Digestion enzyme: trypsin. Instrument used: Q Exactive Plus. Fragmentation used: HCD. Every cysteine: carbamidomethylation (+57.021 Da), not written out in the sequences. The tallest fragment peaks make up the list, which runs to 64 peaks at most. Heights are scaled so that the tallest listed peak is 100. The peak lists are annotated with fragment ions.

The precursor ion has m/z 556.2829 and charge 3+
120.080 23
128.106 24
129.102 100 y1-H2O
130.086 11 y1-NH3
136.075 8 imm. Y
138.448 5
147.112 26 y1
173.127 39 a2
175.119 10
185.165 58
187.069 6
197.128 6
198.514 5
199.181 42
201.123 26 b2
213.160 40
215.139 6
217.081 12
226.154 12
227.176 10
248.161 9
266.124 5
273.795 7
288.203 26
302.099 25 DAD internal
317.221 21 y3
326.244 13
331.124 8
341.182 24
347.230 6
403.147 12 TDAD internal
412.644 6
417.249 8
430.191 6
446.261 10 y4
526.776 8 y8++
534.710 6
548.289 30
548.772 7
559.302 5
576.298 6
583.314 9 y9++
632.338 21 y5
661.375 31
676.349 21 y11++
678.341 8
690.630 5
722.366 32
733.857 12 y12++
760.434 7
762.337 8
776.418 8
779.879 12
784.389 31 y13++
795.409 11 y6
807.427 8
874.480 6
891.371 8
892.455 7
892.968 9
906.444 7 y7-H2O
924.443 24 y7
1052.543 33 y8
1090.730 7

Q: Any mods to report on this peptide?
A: No.

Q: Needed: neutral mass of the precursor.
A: 1665.827 Da. Working: subtract the proton mass 1.00728 from the m/z, then multiply by 3.

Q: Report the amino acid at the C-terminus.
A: That is lysine (K).

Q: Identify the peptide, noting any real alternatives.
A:
* VTDADIKEYWEGLK (confidence 0.99)

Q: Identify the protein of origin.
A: Foldase protein PrsA (prsA, P24327, Bacillus subtilis), residues 121 to 134.

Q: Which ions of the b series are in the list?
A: b2.

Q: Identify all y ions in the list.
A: y1, y3, y4, y5, y6, y7, y8, y9, y11, y12 and y13.